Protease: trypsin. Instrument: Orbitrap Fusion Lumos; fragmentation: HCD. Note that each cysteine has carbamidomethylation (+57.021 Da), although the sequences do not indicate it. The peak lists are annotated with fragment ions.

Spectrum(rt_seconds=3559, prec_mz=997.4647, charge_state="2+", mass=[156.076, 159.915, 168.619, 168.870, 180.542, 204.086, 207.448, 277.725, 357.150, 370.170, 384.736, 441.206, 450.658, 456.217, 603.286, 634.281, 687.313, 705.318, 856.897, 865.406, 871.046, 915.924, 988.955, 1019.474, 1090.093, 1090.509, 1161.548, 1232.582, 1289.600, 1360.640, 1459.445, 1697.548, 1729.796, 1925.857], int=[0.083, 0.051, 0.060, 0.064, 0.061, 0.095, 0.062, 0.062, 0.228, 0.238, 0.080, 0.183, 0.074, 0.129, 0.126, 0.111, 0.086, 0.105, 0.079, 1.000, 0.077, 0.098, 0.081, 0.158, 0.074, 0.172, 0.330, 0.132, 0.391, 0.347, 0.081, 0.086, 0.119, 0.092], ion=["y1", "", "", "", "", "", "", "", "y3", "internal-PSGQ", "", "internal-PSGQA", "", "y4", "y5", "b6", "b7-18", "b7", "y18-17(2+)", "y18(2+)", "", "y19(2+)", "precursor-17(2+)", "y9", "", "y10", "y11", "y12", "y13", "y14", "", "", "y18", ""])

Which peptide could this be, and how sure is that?
YTPSGQAGAAASESLFVSNH
Est. probability: 99%
Other possibilities: n/a